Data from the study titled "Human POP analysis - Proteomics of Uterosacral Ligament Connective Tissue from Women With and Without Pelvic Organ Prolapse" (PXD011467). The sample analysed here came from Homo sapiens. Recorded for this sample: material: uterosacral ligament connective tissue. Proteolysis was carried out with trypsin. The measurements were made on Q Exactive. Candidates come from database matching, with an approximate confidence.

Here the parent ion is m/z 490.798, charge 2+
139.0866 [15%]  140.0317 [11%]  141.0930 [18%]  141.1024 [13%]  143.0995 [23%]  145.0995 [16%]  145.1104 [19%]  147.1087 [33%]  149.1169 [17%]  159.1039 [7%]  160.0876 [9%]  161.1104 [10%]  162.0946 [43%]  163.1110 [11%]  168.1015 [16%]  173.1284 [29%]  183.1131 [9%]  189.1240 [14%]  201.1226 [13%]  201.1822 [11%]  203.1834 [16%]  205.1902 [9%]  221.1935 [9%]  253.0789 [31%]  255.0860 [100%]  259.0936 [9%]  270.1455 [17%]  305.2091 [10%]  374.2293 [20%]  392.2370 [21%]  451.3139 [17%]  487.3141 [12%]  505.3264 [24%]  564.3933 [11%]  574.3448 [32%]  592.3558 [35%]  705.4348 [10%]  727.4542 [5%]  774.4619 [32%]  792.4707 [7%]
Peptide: [iTRAQ8plex]-SISISVA
Probability correct: 0.95
Elemental formula: C36[13C]7H77N10[15N]O14
Calculated mass: 979.5857 Da
Matched intensity: 26%
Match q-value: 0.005
Neutral mass: 979.581 Da
Order not fixed by the main ion series: V6-A7
Interpreted peaks: 189.1240 y2 | 305.2091 whole tag | 392.2370 b1 | 487.3141 b2-H2O | 505.3264 b2 | 574.3448 b3-H2O | 592.3558 b3 | 705.4348 b4 | 774.4619 b5-H2O | 792.4707 b5